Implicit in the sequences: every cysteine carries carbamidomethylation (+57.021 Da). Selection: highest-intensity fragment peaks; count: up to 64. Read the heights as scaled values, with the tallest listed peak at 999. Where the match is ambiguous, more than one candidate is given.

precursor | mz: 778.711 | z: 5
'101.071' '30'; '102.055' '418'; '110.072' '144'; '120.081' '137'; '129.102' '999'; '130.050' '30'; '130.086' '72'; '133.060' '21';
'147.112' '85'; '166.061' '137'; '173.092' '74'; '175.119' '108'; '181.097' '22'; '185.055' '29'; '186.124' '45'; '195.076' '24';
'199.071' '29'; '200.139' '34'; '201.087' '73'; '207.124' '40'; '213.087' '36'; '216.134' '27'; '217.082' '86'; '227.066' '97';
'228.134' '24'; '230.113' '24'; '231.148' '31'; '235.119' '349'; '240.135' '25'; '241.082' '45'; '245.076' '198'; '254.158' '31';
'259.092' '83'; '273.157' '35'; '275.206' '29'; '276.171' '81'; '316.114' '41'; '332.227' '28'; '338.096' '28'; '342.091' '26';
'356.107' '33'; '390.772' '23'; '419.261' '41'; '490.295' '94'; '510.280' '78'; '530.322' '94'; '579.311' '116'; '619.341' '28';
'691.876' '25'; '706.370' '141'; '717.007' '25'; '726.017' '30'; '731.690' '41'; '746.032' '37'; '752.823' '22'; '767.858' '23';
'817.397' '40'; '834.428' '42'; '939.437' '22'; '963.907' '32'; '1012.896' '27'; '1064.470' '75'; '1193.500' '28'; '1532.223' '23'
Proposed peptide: FKPHPSNMM[Oxidation]S[Phospho]KLS[Phospho]SEDEEEDEAEDDQSEASGKK isolated at M+2 (very weak); or FKPHPSNMM[Oxidation]S[Phospho]KLSS[Phospho]EDEEEDEAEDDQSEASGKK isolated at M+2 (very weak); or FKPHPSNMM[Oxidation]SKLS[Phospho]S[Phospho]EDEEEDEAEDDQSEASGKK isolated at M+2 (very weak); or FKPHPS[Phospho]NMM[Oxidation]SKLS[Phospho]SEDEEEDEAEDDQSEASGKK isolated at M+2 (very weak)
Same sequence; the site is what is uncertain.
Identified fragments, taking the likeliest candidate: 129.102 (y1-18), 102.055 (Imm-E), 110.072 (Imm-H), 706.370 (y7), 120.081 (Imm-F), 490.295 (y5), 147.112 (y1), 276.171 (b2), 510.280 (b4), 1064.470 (y10), 130.086 (y1-17), 834.428 (y8), 419.261 (y4), 316.114 (DEA internal), 817.397 (y8-17), 273.157 (SGK internal), 101.071 (Imm-Q), 275.206 (y2), 332.227 (y3), 619.341 (y6), 939.437 (b8)

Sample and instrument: Organism: Homo sapiens. Recorded for this sample: health: multiple myeloma; strain: MM.1S; extract: phosphopeptide enrichment (Fe3+-IMAC). Protein digestion was performed with trypsin. Fragmentation by HCD; spectra measured on Q Exactive Plus.